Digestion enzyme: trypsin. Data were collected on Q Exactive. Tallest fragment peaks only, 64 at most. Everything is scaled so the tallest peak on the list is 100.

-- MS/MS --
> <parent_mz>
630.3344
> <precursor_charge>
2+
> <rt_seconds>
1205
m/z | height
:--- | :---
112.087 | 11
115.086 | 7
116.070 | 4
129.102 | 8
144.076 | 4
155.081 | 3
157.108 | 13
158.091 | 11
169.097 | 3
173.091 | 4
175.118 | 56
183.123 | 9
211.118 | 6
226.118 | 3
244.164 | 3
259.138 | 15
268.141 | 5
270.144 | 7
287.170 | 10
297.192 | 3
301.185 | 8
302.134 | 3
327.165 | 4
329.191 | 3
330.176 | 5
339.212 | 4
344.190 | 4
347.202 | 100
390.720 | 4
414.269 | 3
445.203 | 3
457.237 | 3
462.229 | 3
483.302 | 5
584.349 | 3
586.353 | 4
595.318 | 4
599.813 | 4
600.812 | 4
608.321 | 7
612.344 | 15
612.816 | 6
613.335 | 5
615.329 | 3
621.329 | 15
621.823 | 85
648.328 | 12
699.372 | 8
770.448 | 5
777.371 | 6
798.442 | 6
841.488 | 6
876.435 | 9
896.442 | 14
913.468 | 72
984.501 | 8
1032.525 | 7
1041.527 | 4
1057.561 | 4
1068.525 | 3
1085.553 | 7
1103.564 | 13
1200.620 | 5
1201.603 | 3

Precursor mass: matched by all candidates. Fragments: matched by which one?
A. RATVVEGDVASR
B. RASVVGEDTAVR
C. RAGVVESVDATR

C.

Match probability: 0.99
Annotated peaks:
y3: 347.202
p-NH3^2: 621.823
b9: 913.468
y1: 175.118
y2-NH3: 259.138
b6: 612.344
p-H2O^2: 621.329
b9-NH3: 896.442
y1-H2O: 157.108
y11: 1103.564
y6: 648.328
Imm-R-NH3: 112.087
y1-NH3: 158.091
y8: 876.435
b7: 699.372
b10: 984.501
b11: 1085.553
y10: 1032.525
b2-NH3: 211.118
b8: 798.442
y7: 777.371
a8: 770.448
y3-NH3: 330.176
b5: 483.302
b3-NH3: 268.141
int AT: 173.091
b6-NH3: 595.318
a11: 1057.561
b8-H2O^2: 390.720
b9^2: 457.237
y4-NH3: 445.203
y4: 462.229
int AT-H2O: 155.081
b11-NH3: 1068.525
a6: 584.349
int SVD: 302.134
y3-H2O: 329.191